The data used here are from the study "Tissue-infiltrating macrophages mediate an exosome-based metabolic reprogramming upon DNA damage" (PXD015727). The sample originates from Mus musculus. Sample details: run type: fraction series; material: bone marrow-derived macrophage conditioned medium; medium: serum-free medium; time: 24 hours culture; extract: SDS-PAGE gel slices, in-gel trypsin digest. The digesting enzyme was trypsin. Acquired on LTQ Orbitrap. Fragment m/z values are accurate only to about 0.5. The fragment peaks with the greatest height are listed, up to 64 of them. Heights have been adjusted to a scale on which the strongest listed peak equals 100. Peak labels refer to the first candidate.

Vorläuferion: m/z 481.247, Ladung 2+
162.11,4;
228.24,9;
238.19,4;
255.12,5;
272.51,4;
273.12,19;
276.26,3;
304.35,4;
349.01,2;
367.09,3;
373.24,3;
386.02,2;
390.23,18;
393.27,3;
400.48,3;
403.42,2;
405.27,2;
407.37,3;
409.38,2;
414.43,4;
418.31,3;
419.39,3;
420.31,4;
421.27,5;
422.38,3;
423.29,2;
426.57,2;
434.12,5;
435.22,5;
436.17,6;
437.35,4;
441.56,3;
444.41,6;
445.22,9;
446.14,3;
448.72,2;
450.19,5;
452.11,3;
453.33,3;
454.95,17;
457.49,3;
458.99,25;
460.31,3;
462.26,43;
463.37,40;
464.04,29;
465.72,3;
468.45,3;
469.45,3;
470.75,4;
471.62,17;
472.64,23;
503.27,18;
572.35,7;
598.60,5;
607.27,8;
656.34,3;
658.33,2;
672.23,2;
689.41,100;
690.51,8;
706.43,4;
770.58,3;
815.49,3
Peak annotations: y2+ +EK at 276.26, y3+ +N at 390.23, y4+ +L at 503.27, y5+ +W at 689.41, b2+ +(cam)-SQ at 273.12, b4+ +WL at 572.35, b6+ +NE at 815.49, b2-H2O+ at 255.12, y5+ M+1 at 690.51
Potential peptides:
1) (cam)-SQWLNEK	75%
Observed mass: 960.479 Da